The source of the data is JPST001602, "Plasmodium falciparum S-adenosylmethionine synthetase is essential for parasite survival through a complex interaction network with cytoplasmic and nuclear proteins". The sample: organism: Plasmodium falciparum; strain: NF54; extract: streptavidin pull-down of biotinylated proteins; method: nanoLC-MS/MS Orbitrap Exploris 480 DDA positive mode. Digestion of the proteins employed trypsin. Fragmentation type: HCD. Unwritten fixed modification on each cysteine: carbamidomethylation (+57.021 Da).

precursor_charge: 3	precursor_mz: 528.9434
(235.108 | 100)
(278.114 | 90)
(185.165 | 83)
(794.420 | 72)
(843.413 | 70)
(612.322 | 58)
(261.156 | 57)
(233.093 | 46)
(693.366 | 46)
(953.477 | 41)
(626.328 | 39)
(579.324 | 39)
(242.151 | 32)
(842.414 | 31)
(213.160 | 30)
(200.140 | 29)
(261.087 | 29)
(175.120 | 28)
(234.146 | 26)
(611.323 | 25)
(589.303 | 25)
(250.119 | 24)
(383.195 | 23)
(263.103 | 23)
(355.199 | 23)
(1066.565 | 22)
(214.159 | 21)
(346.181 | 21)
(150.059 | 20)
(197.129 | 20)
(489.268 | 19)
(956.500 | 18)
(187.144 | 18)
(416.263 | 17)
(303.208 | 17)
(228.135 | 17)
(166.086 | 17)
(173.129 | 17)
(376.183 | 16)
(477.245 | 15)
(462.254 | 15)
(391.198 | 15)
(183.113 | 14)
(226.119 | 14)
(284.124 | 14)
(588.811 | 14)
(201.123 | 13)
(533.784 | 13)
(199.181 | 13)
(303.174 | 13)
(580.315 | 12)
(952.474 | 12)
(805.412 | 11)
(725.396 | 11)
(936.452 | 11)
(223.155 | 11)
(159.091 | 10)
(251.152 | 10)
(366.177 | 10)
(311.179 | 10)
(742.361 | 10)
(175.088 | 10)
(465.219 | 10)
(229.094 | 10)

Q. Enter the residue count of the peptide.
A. The peptide is 13 residues long.

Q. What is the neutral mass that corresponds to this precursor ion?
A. 1583.808 Da; that is (m/z − 1.00728) times 3.

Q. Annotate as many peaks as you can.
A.
261.156  y(2)
376.183  y(3)
489.268  y(4)
626.328  y(5)
725.396  y(6)
953.477  y(8)
477.245  y(8) 2+
1066.565  y(9)
533.784  y(9) 2+
278.114  b(2)
391.198  b(3)
936.452  y(8)-NH3
588.811  y(10)-H2O 2+
589.303  y(10)-NH3 2+
261.087  b(2)-NH3
842.414  b(7)-H2O
250.119  a(2)
366.177  internal-HID
465.219  internal-NNVH

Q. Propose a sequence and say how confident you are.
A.
* YNIQINNVHIDNK [99%]

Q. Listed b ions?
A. b2 and b3.

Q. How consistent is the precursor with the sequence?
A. Referenced to the computed m/z of 528.9425, the error is +1.7 ppm.